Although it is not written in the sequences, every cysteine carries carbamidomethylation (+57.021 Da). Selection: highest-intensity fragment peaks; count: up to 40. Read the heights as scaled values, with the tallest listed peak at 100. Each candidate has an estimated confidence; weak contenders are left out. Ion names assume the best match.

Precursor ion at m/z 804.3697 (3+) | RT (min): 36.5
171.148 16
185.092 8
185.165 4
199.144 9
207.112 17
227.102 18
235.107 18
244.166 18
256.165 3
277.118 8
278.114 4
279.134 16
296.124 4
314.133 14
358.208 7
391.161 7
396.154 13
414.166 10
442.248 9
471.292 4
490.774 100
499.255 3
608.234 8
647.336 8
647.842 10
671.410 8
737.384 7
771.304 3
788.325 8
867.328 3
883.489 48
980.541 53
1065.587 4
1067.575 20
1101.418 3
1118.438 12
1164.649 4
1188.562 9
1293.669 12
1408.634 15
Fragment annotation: 185.092 internal SP | 207.112 a2 | 227.102 internal PE | 235.107 b2 | 244.166 y2 | 277.118 internal FE | 278.114 internal NY | 296.124 internal SPE-H2O | 314.133 internal SPE | 358.208 y3 | 391.161 internal FEN | 442.248 y8²⁺ | 471.292 y4 | 490.774 y9²⁺ | 608.234 b5-NH3 | 647.336 y12²⁺ | 647.842 y12²⁺ 13C | 671.410 y6 | 771.304 b6-NH3 | 788.325 b6 | 883.489 y8 | 980.541 y9 | 1067.575 y10 | 1101.418 b9-NH3 | 1118.438 b9 | 1293.669 y12
Match: AYFENYENSPESPPDTVLNPK - 99%
PTMs: none; Molecular formula: C108H155N25O38; Precursor mass error: -3.8 ppm; Protein's organism: Nezara viridula; Residues the ladder does not order: A1-Y2, F3-Y6, E7-S9, P10-E11, P14-D15, T16-V17, P20-K21

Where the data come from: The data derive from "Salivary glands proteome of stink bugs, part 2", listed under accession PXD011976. Derived from Nezara viridula. Recorded for this sample: material: salivary glands; sex and stage: mature female; extract: soluble protein extract, trypsin digest. Proteolysis: trypsin. Tandem mass spectra were obtained on Q Exactive Plus.